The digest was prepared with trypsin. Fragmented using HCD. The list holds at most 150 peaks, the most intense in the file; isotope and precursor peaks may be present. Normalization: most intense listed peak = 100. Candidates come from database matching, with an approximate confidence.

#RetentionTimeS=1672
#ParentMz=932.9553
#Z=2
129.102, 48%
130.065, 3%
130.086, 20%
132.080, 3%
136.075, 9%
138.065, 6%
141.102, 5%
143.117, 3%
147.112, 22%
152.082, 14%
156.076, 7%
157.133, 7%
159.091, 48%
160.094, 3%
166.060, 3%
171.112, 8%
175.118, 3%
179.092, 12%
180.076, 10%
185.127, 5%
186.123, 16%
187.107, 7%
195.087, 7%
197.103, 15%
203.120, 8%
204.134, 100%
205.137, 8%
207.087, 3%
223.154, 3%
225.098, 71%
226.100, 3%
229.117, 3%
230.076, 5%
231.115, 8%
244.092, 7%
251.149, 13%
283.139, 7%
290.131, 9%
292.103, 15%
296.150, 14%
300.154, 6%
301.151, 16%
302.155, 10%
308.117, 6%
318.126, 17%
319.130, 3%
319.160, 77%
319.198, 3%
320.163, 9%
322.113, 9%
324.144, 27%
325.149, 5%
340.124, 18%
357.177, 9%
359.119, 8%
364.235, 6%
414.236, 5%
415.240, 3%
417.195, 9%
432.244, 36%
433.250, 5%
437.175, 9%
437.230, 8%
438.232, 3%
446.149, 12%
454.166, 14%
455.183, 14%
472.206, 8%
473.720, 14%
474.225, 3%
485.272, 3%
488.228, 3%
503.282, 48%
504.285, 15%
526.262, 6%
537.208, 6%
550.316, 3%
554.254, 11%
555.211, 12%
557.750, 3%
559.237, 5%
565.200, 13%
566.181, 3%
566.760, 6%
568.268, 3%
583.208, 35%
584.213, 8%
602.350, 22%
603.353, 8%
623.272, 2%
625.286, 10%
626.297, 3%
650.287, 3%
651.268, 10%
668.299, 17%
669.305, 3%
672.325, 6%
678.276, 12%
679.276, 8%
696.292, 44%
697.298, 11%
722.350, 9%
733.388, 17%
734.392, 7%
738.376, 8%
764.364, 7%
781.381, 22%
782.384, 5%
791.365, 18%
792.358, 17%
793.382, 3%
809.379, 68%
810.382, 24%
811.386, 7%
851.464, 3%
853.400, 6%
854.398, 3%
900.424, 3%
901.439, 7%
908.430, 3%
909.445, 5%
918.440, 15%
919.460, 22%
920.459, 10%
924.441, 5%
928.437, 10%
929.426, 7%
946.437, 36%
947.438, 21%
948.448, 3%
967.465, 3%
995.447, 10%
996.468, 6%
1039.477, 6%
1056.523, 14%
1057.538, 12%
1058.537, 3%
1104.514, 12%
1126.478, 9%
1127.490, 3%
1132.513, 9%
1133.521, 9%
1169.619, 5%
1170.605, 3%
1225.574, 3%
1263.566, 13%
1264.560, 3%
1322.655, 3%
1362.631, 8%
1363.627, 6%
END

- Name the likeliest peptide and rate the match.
  HSDNELLHWMVALDGK (confident)

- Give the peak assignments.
  y1-18	129.102
y1-17	130.086
int. VA-28	143.117
y1	147.112
int. AL-28	157.133
imm W	159.091
imm W iso1	160.094
int. VA	171.112
int. AL	185.127
y2-18	186.123
y2-17	187.107
a2	197.103
int. MV-28	203.120
y2	204.134
y2 iso1	205.137
b2-18	207.087
int. LH-28	223.154
b2	225.098
b2 iso1	226.100
int. LD	229.117
int. DN	230.076
int. MV	231.115
int. NE	244.092
int. LH	251.149
int. WM-28	290.131
int. HW-28	296.150
int. ALD	300.154
y3-18	301.151
int. MVA	302.155
int. WM	318.126
int. WM iso1	319.130
y3	319.160
y3 iso1	320.163
b3-18	322.113
int. HW	324.144
int. HW iso1	325.149
b3	340.124
int. NEL	357.177
int. DNE	359.119
int. LLH	364.235
y4-18	414.236
int. MVAL	415.240
int. WMV	417.195
y4	432.244
y4 iso1	433.250
int. LHW	437.230
int. LHW iso1	438.232
int. SDNE	446.149
b4	454.166
int. HWM	455.183
int. DNEL	472.206
b8^2+	473.720
b8^2+ iso1	474.225
y5-18	485.272
int. WMVA	488.228
y5	503.282
y5 iso1	504.285
int. LLHW	550.316
int. HWMV	554.254
a5	555.211
b9-18^2+	557.750
b5-18	565.200
b5-17	566.181
b9^2+	566.760
int. LHWM	568.268
b5	583.208
b5 iso1	584.213
y6	602.350
y6 iso1	603.353
b10-18^2+	623.272
a6	668.299
a6 iso1	669.305
b6-18	678.276
b6-18 iso1	679.276
b6	696.292
b6 iso1	697.298
y7	733.388
y7 iso1	734.392
a7	781.381
a7 iso1	782.384
b7-18	791.365
b7-17	792.358
b7	809.379
b7 iso1	810.382
b7 iso2	811.386
a8	918.440
y8	919.460
y8 iso1	920.459
prec-17^2+	924.441
b8	946.437
b8 iso1	947.438
b8 iso2	948.448
y9	1056.523
a9	1104.514
b9	1132.513
b9 iso1	1133.521
y10	1169.619
b11	1362.631
b11 iso1	1363.627

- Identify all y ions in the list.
  y1, y2, y3, y4, y5, y6, y7, y8, y9 and y10.

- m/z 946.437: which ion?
  m/z 946.437 is labelled b8, which refers to the first 8 residues (HSDNELLH), charge 1+.